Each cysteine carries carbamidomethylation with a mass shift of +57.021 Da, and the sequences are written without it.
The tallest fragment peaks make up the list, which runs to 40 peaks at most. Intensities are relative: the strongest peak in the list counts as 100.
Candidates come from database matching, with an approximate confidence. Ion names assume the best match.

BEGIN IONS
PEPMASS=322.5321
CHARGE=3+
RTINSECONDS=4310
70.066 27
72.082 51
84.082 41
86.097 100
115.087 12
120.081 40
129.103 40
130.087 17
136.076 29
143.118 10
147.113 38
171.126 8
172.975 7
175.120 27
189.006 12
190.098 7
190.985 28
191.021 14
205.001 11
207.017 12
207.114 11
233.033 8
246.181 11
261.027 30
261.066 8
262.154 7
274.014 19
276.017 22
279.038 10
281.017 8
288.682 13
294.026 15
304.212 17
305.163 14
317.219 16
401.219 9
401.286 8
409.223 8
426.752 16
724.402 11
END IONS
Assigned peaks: 70.066: imm. P, 72.082: imm. V, 84.082: imm. K-NH3, 86.097: imm. L/I, 120.081: imm. F, 129.103: y1-H2O, 130.087: y1-NH3, 136.076: imm. Y, 147.113: y1, 246.181: y2, 317.219: y3, 426.752: y7^2, 724.402: y6
Matches:
  IKPFYAVK: 99%
Elemental formula: C49H76N10O10 | Precursor error: -0.1 ppm | Intensity explained: 55% | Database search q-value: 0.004 | Residues the ladder does not order: P3-Y5

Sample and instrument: Source species: Saccharomyces cerevisiae. Recorded for this sample: treatment: anti-FLAG pull-down (bait Xrn1-FLAG); extract: SDS-PAGE in-gel tryptic digest. The digest was prepared with trypsin. Recorded with HCD fragmentation (instrument: Q Exactive).